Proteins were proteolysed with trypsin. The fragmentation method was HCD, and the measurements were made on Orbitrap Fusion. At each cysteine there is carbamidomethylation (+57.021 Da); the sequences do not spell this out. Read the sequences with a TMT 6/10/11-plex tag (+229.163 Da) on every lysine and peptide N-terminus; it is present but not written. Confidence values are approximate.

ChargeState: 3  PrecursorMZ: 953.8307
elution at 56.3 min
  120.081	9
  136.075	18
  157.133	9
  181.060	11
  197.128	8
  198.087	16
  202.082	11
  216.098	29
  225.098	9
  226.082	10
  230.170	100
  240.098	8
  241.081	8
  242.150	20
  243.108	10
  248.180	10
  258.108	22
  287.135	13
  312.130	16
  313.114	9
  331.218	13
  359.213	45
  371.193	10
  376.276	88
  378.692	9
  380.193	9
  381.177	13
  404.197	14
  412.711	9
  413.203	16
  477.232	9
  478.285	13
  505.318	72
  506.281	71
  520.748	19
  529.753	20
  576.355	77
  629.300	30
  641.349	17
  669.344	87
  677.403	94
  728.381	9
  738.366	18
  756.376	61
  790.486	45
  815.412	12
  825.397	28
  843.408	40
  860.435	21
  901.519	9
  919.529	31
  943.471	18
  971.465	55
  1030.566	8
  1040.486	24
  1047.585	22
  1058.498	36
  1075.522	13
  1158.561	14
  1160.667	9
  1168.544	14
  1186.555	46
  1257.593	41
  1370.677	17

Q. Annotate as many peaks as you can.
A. 376.276 y1 +K, 505.318 y2 +E, 576.355 y3 +A, 677.403 y4 +T, 790.486 y5 +L, 919.529 y6 +E, 1047.585 y7 +Q, 1160.667 y8 +L, 359.213 b1 +E, 506.281 b2 +F, 669.344 b3 +Y, 756.376 b4 +S, 843.408 b5 +S, 971.465 b6 +Q, 1058.498 b7 +S, 1186.555 b8 +Q, 1257.593 b9 +A, 1370.677 b10 +L, 901.519 y6-H2O, 1030.566 y7-NH3, 738.366 b4-H2O, 825.397 b5-H2O, 1040.486 b7-H2O, 1168.544 b8-H2O, 331.218 a1, 478.285 a2, 641.349 a3, 728.381 a4, 815.412 a5, 943.471 a6, 1158.561 a8, 198.087 SQ-H2O internal, 202.082 NS internal, 216.098 SQ internal, 240.098 QE-H2O internal, 242.150 LQ internal, 243.108 QN internal, 258.108 QE internal, 287.135 SQA internal, 371.193 LQE internal, 120.081 F immonium, 136.075 Y immonium, 230.170 intact tag

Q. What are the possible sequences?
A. EFYSSQSQALQNSLQELTAEK
Chance of being right: 0.99
Competing matches: nothing close

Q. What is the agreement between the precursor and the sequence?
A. Theoretical m/z = 953.8307, thus error = 0.0 ppm.

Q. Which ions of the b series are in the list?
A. b1, b2, b3, b4, b5, b6, b7, b8, b9 and b10.

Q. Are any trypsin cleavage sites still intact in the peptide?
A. None.

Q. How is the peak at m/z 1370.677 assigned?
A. It is b10 at m/z 1370.677: the first 10 residues (EFYSSQSQAL), charge 1+.